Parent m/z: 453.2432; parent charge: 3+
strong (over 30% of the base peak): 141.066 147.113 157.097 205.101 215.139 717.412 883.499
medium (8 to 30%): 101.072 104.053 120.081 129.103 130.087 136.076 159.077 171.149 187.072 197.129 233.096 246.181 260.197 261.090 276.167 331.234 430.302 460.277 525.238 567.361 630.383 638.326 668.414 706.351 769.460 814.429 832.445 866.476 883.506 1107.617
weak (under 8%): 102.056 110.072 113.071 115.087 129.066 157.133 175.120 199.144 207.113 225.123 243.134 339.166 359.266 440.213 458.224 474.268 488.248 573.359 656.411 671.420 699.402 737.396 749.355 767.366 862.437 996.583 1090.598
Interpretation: TMEINTTHAIVK
How sure: 0.99
Modified residues: none | Chemical formula: C58H100N16O19S | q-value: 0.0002 | Protein match: Heat shock protein 83 (HSP83, P12861) | Position in protein: 608-619 | Organism: Trypanosoma brucei | Order taken from the database: T1-M2
Fragment ions: 102.056 (imm(E)), 104.053 (imm(M)), 110.072 (imm(H)), 129.103 (y1-H2O), 130.087 (y1-NH3), 147.113 (y1), 205.101 (a2), 233.096 (b2), 246.181 (y2), 359.266 (y3), 430.302 (y4), 458.224 (internal EINT), 567.361 (y5), 668.414 (y6), 769.460 (y7), 866.476 (y8-NH3), 883.499 (y8), 996.583 (y9), 1107.617 (y10-H2O)

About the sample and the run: The sample was sourced from Trypanosoma brucei. The protease here was trypsin. Which instrument? Q Exactive. Note that fragments of known charge are reported as if singly charged.